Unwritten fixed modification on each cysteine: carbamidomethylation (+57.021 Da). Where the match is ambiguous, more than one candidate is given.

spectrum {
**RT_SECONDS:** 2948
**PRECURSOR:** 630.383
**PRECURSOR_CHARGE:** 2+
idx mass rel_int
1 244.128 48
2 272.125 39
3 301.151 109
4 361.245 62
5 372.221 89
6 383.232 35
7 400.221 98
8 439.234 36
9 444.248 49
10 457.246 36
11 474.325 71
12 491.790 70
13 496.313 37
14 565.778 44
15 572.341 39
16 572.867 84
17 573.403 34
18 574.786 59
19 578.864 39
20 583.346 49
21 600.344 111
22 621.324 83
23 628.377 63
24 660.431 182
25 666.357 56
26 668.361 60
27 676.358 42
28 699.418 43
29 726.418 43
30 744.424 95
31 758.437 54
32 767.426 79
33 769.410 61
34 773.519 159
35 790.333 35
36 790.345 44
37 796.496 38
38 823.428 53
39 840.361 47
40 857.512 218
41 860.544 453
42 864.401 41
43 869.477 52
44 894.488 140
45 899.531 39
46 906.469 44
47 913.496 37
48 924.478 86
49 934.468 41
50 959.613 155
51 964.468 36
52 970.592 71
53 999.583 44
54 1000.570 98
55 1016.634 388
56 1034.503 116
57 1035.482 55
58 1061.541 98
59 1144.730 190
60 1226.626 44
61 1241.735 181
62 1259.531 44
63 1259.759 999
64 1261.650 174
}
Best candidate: DKGVSISVITIK
Estimated probability: 0.99
Modifications: none; Chemical formula: C56H102N14O18; Calculated mass: 1258.7497 Da; Intensity explained: 56%; Cleavages seen: 10 of 11; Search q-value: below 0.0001; Precursor neutral mass: 1258.751 Da
Peaks accounted for:
ion	m/z
b_2	244.128
b_3	301.151
y_3	361.245
a_4	372.221
b_4	400.221
y_4	474.325
b_10-H2O(2+)	491.790
a_6	572.341
y_11(2+)	572.867
y_5	573.403
b_6	600.344
y_6	660.431
b_8-NH3	769.410
y_7	773.519
y_8	860.544
b_9	899.531
y_9	959.613
b_10	1000.570
y_10	1016.634
y_11	1144.730
precursor	1259.759

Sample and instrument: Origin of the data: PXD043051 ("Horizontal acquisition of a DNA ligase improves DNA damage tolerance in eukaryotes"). The sample comes from Adineta vaga. Recorded for this sample: material: whole animal soluble protein extract. Proteins were digested with trypsin. Instrument = timsTOF Pro.